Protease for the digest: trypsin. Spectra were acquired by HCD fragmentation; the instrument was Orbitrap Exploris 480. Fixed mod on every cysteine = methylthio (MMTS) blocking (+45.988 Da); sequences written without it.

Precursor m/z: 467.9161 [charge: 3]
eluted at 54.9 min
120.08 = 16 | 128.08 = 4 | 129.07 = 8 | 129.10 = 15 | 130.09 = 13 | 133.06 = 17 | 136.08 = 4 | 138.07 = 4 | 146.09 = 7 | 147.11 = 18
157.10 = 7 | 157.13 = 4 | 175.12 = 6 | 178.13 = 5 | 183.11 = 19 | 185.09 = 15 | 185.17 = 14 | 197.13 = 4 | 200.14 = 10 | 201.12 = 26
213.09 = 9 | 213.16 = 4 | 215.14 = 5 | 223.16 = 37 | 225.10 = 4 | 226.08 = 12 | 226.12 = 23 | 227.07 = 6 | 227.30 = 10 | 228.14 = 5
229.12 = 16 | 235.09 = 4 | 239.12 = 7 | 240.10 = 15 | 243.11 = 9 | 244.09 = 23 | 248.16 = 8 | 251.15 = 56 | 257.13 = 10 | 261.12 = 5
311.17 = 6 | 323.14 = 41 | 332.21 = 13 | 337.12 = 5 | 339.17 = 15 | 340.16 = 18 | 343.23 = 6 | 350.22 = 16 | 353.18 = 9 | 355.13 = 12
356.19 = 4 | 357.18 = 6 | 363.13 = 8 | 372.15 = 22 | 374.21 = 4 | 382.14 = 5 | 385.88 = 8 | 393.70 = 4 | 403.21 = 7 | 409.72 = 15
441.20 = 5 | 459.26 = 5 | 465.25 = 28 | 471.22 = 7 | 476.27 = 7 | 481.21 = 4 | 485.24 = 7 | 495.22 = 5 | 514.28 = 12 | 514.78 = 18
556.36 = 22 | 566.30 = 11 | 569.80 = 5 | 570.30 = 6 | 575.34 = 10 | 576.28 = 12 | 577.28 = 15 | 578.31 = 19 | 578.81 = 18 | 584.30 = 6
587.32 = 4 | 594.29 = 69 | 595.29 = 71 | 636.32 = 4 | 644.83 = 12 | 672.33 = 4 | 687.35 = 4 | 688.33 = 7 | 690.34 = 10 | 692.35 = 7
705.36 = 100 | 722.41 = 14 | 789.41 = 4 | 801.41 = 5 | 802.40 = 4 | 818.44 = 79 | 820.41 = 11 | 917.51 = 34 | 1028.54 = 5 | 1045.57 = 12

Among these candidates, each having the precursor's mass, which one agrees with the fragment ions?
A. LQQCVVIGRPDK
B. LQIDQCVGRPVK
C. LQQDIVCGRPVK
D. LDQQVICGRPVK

Chosen: D (LDQQVICGRPVK).

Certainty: high, 99%
Identified fragments: y1-H2O at 129.10, y1-NH3 at 130.09, y1 at 147.11, a2 at 201.12, b2 at 229.12, b3-H2O at 339.17, y3 at 343.23, y6 2+ at 353.18, int QQV at 356.19, b3 at 357.18, int CGR at 363.13, int DQQ at 372.15, y7 2+ at 409.72, y8 2+ at 459.26, int DQQV at 471.22, b4 at 485.24, y9-NH3 2+ at 514.78, y5 at 556.36, b5-H2O at 566.30, y10-NH3 2+ at 578.81, b5 at 584.30, y10 2+ at 587.32, y11-NH3 2+ at 636.32, y11 2+ at 644.83, y6-NH3 at 688.33, y6 at 705.36, y7-NH3 at 801.41, y7 at 818.44, y8 at 917.51, y9-NH3 at 1028.54, y9 at 1045.57